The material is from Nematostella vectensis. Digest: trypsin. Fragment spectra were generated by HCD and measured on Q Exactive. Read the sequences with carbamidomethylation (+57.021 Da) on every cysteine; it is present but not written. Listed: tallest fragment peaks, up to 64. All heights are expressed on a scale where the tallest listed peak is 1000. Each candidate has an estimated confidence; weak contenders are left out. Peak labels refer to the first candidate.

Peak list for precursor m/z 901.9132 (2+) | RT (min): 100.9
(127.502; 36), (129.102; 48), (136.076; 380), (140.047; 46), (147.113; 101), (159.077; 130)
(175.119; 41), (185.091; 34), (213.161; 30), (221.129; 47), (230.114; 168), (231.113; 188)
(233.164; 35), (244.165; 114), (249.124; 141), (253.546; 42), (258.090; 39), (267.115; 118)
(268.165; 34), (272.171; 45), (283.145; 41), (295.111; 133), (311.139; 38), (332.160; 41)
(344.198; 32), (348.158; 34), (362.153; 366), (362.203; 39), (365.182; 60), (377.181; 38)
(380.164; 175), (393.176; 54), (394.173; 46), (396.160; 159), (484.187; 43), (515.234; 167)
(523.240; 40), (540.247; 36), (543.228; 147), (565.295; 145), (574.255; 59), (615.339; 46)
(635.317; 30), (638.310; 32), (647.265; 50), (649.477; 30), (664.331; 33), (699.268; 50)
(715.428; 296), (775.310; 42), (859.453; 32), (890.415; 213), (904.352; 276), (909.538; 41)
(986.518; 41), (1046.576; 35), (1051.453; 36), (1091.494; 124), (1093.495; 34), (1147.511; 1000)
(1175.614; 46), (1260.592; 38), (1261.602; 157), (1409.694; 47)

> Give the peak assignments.
y1 at 147.11, y2 at 244.17, y6 at 664.33, y10 at 1147.51, y10^2+ at 574.26, y11 at 1260.59, b2 at 249.12, b3 at 380.16, b4 at 543.23, y1-18 at 129.10, b2-18 at 231.11, b3-18 at 362.15, a2 at 221.13, a4 at 515.23, int(PC) at 258.09, int(MY-28) at 267.12, int(MY) at 295.11, int(TMY) at 396.16, int(PCPE) at 484.19, int(PEGYAE) at 647.27, immonium Y at 136.08

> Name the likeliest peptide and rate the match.
  FTMYIPCPEGYAEPK, probability 0.99

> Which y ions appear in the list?
y1, y2, y6, y10 and y11.

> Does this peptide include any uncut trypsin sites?
Zero missed sites.

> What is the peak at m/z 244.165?
The ion y2 accounts for m/z 244.165: the last 2 residues (PK), charge 1+.